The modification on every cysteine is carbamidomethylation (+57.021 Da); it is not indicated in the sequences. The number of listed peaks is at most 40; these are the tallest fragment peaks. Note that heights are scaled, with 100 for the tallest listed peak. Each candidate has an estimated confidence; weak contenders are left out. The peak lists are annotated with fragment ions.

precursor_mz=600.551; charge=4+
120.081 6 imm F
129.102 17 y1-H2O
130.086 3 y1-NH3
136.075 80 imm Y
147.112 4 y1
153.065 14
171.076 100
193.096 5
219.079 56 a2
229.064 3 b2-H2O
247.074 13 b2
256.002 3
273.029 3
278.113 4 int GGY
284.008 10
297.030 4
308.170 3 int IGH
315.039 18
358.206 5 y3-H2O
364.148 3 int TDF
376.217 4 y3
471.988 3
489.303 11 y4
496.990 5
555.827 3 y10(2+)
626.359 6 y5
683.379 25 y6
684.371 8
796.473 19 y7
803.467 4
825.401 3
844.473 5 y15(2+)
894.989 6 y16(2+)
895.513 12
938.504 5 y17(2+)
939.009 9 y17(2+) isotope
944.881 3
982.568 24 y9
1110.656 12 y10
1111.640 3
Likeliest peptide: DMGGYSTTTDFIKSVIGHLQTK
Conf.: confident
PTMs: none
Chemical formula: C105H167N27O35S
Calculated mass: 2398.1839 Da
Cleavages seen: 12 of 21
Organism: Homo sapiens
Order not fixed by the main ion series: D1-M2, G3-Y5, T8-I12, S14-V15, Q20-T21

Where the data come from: Organism of origin: Homo sapiens. Enzyme: trypsin. MS/MS fragmentation: HCD.